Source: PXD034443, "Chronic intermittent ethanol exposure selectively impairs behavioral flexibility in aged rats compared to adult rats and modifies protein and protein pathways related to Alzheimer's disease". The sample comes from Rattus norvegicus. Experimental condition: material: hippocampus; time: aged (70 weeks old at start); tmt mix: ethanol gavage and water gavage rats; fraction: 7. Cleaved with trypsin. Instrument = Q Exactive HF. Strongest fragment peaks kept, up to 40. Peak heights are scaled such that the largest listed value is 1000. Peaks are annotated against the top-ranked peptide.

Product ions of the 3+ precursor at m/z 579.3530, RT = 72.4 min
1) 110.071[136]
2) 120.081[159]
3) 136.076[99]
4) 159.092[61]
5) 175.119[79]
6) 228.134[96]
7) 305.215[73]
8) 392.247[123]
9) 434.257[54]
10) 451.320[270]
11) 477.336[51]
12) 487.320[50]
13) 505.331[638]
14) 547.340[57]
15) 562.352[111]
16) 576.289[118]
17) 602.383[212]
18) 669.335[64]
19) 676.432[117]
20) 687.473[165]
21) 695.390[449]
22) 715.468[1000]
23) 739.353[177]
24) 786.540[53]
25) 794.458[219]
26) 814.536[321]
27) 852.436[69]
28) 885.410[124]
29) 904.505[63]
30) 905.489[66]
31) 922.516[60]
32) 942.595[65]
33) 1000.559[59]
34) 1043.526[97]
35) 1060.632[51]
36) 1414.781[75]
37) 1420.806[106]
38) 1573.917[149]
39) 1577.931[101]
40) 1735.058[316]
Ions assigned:
228.134	internal VQ
305.215	cleaved tag
392.247	b1
451.320	y1
477.336	a2
487.320	b2-H2O
505.331	b2
562.352	y2-H2O
602.383	b3
687.473	a4
695.390	y3
715.468	b4
786.540	a5
794.458	y4
814.536	b5
904.505	y5-H2O
905.489	y5-NH3
922.516	y5
942.595	b6
Assignment: [TMTpro]-SLPLVQVDEK[TMTpro]
Chance of being right: 0.99
Mods: a TMTpro tag on the N-terminus and a TMTpro tag on K10
Error: -0.3 ppm
Share of listed intensity explained: 64%
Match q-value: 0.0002
Source protein: La ribonucleoprotein 4B (Larp4b, A0A8I6AUI4)
Order not shown by the fragments: D8-E9
Probable co-eluting peptide: [TMTpro]-C[Carbamidomethyl]GFSELYSWQR (3+), giving y1 175.119, y4 576.289, b3 669.335, y5 739.353, y6 852.436, b5 885.410